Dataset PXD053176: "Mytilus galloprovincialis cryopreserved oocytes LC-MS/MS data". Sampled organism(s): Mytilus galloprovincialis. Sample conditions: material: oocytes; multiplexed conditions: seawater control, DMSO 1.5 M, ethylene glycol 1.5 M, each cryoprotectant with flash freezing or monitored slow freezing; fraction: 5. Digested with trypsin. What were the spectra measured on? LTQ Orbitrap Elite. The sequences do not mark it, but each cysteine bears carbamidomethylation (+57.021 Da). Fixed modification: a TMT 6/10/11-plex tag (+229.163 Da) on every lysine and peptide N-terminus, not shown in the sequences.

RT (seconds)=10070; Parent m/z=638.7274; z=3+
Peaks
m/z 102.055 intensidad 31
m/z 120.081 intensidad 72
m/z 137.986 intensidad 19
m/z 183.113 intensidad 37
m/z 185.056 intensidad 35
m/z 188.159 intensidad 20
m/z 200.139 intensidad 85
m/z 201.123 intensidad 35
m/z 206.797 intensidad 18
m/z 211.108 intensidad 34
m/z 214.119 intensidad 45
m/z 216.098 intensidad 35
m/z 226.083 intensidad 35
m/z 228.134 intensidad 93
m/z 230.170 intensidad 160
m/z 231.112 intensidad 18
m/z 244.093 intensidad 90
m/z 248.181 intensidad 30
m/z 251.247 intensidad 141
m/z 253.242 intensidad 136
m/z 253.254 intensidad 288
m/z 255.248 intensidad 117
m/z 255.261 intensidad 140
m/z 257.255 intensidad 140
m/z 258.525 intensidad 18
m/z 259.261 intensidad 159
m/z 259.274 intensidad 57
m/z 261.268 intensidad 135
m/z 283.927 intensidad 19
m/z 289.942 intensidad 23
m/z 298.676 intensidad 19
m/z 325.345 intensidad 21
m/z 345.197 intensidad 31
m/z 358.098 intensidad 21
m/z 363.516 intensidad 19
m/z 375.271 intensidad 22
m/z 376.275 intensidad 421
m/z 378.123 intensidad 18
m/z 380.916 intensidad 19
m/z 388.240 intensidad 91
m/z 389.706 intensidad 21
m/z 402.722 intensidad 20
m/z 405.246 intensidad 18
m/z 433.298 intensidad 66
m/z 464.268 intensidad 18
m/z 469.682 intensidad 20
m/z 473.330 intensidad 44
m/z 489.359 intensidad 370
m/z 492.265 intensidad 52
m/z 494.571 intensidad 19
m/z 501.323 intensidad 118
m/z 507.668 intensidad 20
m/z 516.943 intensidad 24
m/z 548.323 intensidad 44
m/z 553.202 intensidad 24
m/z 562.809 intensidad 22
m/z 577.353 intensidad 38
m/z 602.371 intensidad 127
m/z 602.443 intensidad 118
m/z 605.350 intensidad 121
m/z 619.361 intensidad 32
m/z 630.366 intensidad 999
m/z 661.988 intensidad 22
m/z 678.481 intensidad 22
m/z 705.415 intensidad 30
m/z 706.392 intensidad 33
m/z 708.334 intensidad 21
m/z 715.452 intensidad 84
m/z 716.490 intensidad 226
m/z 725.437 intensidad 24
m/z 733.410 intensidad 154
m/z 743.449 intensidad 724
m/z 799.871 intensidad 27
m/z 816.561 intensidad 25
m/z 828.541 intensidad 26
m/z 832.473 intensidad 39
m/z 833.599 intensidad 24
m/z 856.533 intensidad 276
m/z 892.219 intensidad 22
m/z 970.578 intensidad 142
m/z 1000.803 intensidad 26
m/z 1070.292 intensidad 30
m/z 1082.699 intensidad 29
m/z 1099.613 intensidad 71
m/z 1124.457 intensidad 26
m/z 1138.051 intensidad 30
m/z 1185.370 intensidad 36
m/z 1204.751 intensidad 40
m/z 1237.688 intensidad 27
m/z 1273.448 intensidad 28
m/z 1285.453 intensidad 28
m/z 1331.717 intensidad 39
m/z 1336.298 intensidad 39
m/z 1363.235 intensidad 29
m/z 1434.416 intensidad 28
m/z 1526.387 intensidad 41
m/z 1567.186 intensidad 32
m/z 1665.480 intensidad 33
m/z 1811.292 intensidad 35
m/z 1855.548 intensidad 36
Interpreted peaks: 376.275 [y1 +K]; 489.359 [y2 +I]; 602.443 [y3 +L]; 716.490 [y4 +N]; 388.240 [b2 +GT]; 501.323 [b3 +I]; 630.366 [b4 +E]; 743.449 [b5 +I]; 856.533 [b6 +L]; 970.578 [b7 +N]; 1099.613 [b8 +E]; 725.437 [b5-H2O]; 473.330 [a3]; 602.371 [a4]; 715.452 [a5]; 828.541 [a6]; 200.139 [internal-LN-CO]; 214.119 [internal-VN]; 216.098 [internal-NE-CO]; 226.083 [internal-NE-H2O]; 228.134 [internal-LN]; 244.093 [internal-NE]; 102.055 [imm. E]; 230.170 [whole tag]
Proposed peptide: GTIEILNEVNLIK (confidence 99%)
Modifications: only the fixed ones | Calculated monoisotopic mass: 1913.1603 Da | Share of listed intensity explained: 56% | Measured neutral mass: 1913.160 Da
Further peaks fit a co-eluting peptide: DFLQVFTESADGK, charge 3, m/z 639.01; its peaks: 433.298 [y2]; 492.265 [b2]; 548.323 [y3]; 605.350 [b3]; 619.361 [y4]; 706.392 [y5]; 733.410 [b4]; 832.473 [b5]